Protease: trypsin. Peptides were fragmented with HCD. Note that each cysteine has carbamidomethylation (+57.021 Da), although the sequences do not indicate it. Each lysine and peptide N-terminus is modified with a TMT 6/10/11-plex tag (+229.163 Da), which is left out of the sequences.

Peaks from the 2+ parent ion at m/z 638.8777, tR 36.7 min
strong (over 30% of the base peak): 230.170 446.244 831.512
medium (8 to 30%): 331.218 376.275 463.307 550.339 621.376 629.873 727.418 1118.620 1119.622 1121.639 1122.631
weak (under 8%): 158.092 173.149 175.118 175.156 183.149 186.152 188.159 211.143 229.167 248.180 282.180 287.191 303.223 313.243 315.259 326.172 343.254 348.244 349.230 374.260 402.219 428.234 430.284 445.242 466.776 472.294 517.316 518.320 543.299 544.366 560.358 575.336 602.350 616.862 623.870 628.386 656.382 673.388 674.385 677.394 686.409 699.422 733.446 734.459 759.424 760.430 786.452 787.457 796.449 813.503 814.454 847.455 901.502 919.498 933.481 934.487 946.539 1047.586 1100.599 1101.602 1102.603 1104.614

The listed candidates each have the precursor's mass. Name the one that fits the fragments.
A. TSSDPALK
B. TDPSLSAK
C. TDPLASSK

TDPLASSK (C). Matched b and y ions: 3 for A, 7 for B and 13 for C.

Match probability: 99%
Annotated peaks:
376.275	y(1)
463.307	y(2)
550.339	y(3)
621.376	y(4)
734.459	y(5)
831.512	y(6)
946.539	y(7)
331.218	b(1)
446.244	b(2)
543.299	b(3)
656.382	b(4)
727.418	b(5)
814.454	b(6)
813.503	y(6)-H2O
428.234	b(2)-H2O
303.223	a(1)
628.386	a(4)
699.422	a(5)
786.452	a(6)
629.873	precursor-H2O++
183.149	internal PL-CO
211.143	internal PL
282.180	internal PLA
326.172	internal DPL
230.170	tag ion